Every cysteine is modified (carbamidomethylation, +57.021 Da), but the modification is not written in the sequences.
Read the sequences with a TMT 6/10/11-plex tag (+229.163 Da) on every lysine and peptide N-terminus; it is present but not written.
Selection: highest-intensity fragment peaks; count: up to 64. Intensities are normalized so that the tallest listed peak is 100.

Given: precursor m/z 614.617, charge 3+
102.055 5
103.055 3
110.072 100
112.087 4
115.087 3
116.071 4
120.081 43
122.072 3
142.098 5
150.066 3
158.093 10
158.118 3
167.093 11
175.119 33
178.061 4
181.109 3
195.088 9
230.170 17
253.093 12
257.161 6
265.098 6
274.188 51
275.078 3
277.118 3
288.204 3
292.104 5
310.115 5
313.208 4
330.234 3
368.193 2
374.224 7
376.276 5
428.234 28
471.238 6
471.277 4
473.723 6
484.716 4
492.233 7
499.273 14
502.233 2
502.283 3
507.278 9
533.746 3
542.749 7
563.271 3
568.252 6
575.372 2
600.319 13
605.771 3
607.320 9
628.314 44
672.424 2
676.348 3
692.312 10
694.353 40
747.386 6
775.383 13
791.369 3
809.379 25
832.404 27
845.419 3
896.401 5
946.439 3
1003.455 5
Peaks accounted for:
- immonium E, 102.06
- immonium H, 110.07
- immonium R-NH3, 112.09
- immonium F, 120.08
- y1-NH3, 158.09
- int(GH-CO), 167.09
- y1, 175.12
- int(GH), 195.09
- tag ion, 230.17
- int(HD), 253.09
- y2-NH3, 257.16
- y2, 274.19
- int(EF), 277.12
- int(GHD), 310.12
- b2-CH4SO, 428.23
- y8^2, 473.72
- b2, 492.23
- b3-CH4SO, 499.27
- y9^2, 502.23
- b3, 563.27
- y5, 607.32
- b4-CH4SO, 628.31
- y6-H2O, 676.35
- b4, 692.31
- y6, 694.35
- b5-CH4SO, 775.38
- y7-H2O, 791.37
- y7, 809.38
- b6-CH4SO, 832.40
- b6, 896.40
- y8, 946.44
- y9, 1003.46
Top candidate: M[+15.9949]DAEFGHDSGFEVR
Match probability: 0.99
Theoretical neutral mass: 1840.8253 Da | Cleavages seen: 10 of 13 | Precursor neutral mass: 1840.829 Da | Residues the ladder does not order: M1-D2, G10-E12

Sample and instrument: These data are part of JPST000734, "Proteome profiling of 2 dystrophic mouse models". Source organism: Mus musculus. Sample conditions: strain: C57BL/6 background; material: tibialis anterior muscle; health: mixed: healthy and Duchenne muscular dystrophy models; time: 80 weeks of age; multiplexed genotypes: wild type, mdx, mdx52 (3 mice each); fraction: IEF fraction 29. The digesting enzyme was trypsin. Fragmentation: HCD; instrument: Q Exactive.